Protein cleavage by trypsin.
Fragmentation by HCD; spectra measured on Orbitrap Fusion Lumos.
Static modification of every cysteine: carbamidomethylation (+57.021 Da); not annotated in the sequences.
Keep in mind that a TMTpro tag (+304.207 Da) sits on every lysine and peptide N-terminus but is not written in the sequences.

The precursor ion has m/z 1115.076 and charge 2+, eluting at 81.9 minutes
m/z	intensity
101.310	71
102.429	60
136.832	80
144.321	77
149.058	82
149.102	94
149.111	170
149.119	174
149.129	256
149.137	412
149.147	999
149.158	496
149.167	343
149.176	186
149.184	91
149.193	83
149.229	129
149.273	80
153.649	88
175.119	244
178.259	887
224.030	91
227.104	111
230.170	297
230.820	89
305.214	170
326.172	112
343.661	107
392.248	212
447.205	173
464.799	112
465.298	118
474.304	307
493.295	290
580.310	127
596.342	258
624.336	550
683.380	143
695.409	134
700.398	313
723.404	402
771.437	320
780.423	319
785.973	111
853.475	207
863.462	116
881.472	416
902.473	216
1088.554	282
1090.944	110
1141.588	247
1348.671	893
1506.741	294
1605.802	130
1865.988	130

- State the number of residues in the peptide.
  17 residues.

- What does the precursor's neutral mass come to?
  2228.137 Da, the result of (m/z minus 1.00728) times 2.

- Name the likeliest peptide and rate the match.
  STMVGTPYWMAPEVVTR
How sure: 0.99

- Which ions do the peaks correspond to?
  m/z 175.12: y1
m/z 227.10: int PE
m/z 305.21: whole tag
m/z 326.17: int PEV
m/z 392.25: b1
m/z 447.21: int PYW
m/z 465.30: a2
m/z 474.30: y4
m/z 493.30: b2
m/z 596.34: a3
m/z 624.34: b3
m/z 695.41: a4
m/z 700.40: y6
m/z 723.40: b4
m/z 771.44: y7
m/z 780.42: b5
m/z 853.48: a6
m/z 863.46: b6-H2O
m/z 881.47: b6
m/z 902.47: y8
m/z 1088.55: y9
m/z 1141.59: b8
m/z 1348.67: y11
m/z 1506.74: y13
m/z 1605.80: y14

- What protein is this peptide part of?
  Serine/threonine-protein kinase PAK 1 (Pak1, O88643), residues 422 to 438; number of other genes with the same peptide: 2.

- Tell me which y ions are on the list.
  y1, y4, y6, y7, y8, y9, y11, y13 and y14.